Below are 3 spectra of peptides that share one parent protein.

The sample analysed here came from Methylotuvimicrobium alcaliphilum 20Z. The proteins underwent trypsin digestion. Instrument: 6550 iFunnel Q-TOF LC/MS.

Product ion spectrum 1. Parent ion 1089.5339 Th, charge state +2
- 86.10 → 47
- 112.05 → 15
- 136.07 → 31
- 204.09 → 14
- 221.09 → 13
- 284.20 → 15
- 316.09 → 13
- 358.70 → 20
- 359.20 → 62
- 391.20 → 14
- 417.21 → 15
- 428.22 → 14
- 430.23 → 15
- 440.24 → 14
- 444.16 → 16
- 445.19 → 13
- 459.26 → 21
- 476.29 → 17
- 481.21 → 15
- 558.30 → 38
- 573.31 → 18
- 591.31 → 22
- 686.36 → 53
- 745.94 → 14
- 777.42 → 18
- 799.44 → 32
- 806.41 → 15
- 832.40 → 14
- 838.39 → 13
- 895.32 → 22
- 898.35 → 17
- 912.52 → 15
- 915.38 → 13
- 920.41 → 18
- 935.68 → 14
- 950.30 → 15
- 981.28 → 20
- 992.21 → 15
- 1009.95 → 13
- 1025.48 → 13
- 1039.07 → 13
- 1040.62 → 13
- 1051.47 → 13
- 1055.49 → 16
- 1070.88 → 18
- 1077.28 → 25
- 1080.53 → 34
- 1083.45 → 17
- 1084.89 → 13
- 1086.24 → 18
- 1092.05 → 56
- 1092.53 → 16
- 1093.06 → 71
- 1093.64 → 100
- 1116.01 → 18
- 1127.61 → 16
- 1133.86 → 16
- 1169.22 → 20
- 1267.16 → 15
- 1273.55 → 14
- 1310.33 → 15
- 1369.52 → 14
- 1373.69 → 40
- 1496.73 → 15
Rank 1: YGIGLSDVDMSQLIQAGASPR [90%]
Explained peaks: y3 (359.20) | y4 (430.23) | y6 (558.30) | y7 (686.36) | y8 (799.44) | y9 (912.52) | y11 (1127.61) | y13 (1373.69) | b2 (221.09) | b4 (391.20) | b6 (591.31) | b9 (920.41) | b10 (1051.47) | b6-H2O (573.31) | prec-H2O^2 (1080.53) | imm(L/I) (86.10) | imm(Y) (136.07)

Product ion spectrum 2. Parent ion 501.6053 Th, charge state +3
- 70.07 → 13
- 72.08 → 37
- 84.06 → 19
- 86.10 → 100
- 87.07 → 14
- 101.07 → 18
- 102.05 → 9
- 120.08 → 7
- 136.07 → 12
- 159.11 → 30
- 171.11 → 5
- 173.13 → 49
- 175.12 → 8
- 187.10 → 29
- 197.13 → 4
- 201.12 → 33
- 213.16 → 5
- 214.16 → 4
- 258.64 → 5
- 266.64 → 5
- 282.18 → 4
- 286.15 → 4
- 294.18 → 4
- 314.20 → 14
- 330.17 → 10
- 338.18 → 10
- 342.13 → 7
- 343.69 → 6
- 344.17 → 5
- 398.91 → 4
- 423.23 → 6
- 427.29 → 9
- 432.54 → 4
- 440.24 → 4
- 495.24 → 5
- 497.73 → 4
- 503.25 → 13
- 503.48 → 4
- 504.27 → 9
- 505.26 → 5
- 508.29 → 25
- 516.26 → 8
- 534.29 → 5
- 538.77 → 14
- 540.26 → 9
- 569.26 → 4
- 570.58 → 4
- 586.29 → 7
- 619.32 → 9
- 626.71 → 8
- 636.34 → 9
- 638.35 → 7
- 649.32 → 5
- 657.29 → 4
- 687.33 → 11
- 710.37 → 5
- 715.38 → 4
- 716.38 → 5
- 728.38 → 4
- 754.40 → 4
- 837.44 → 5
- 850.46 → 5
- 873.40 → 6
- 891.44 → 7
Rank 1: TVLLPEDVQAVYR [90%]
Explained peaks: y1 (175.12) | y2 (338.18) | y4 (508.29) | y5 (636.34) | y7 (850.46) | y9^2 (538.77) | b2 (201.12) | b3 (314.20) | b4 (427.29) | y5-NH3 (619.32) | a2 (173.13) | int AV (171.11) | int VL (213.16) | int PED (342.13) | int PEDVQ (569.26) | imm(P) (70.07) | imm(V) (72.08) | imm(L/I) (86.10) | imm(Q) (101.07) | imm(E) (102.05) | imm(Y) (136.07)

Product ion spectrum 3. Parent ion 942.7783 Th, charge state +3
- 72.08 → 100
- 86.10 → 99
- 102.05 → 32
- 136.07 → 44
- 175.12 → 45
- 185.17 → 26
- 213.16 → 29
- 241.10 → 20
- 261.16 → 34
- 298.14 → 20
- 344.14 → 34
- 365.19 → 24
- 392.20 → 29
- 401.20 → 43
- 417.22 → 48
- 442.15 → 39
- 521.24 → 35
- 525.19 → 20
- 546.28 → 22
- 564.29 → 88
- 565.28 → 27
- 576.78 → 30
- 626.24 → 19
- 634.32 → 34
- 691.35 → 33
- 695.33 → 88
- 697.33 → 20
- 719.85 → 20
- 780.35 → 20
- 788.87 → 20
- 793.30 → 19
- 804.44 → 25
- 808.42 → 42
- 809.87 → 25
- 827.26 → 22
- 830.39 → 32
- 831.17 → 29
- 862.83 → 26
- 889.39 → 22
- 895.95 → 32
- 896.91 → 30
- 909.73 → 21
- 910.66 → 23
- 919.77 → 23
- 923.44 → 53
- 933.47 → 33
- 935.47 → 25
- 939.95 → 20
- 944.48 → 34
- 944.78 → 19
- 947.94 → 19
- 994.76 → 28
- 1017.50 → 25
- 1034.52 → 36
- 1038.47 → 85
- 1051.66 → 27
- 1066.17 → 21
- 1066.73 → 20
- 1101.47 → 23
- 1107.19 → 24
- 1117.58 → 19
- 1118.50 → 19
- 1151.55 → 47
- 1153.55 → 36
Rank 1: FLMEIGIETPNDDTVLDDLMFNQR [99%]
Explained peaks: y1 (175.12) | y3 (417.22) | y4 (564.29) | y5 (695.33) | y6 (808.42) | y7 (923.44) | y8 (1038.47) | y9 (1151.55) | y15^2 (896.91) | y20^2 (1153.55) | b2 (261.16) | b3 (392.20) | b4 (521.24) | b5 (634.32) | b6 (691.35) | b7 (804.44) | b8 (933.47) | b9 (1034.52) | y4-H2O (546.28) | int VL-CO (185.17) | int VL (213.16) | int LDD (344.14) | int PNDD (442.15) | imm(V) (72.08) | imm(L/I) (86.10) | imm(E) (102.05)

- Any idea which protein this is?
  Protein MxaR involved in methanol oxidation (mxaR, G4SV09).

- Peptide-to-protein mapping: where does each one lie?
  FLMEIGIETPNDDTVLDDLMFNQR (174-197), YGIGLSDVDMSQLIQAGASPR (252-272), TVLLPEDVQAVYR (291-303).

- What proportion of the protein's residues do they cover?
  Coverage = 58/338 residues = 17%.